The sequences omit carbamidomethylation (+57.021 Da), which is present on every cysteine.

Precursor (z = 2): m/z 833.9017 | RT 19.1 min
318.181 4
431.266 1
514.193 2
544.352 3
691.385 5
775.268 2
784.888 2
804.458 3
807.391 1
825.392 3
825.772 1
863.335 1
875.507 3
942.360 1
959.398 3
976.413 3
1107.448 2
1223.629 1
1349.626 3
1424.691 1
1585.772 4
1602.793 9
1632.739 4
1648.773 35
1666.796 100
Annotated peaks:
* 318.18 = y3
* 431.27 = y4
* 514.19 = b5-NH3
* 544.35 = y5
* 691.39 = y6
* 775.27 = b7-NH3
* 804.46 = y7
* 825.39 = p-NH3(2+)
* 863.34 = b8
* 875.51 = y8
* 959.40 = b9-NH3
* 976.41 = b9
* 1223.63 = y11
* 1349.63 = b12
* 1424.69 = y13
* 1666.80 = p
Rank 1: QNSNSNM(+15.99)AIM(+15.99)LIGNK - 99%
PTMs: oxidation on M7 and oxidation on M10
Molecular formula: C66H115N21O25S2
Error: +4.4 ppm
Intensity explained: 70%
Backbone bonds with an ion: 8 of 14
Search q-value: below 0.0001
Stretches of unproven order: Q1-N2, S3-N4, S5-M7, G13-K15

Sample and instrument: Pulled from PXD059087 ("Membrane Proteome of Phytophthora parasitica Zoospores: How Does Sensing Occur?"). Organism of origin: Phytophthora nicotianae. Sample conditions: material: zoospore flagella membrane fraction; time: zoospore stage; medium: V8 liquid medium, then 2% water agar for 7 days, zoospores released in water; extract: membrane-enriched (Mem-PER), SDS-PAGE gel band in-gel tryptic digest. Proteolysis: trypsin. The peptides were measured on timsTOF Pro.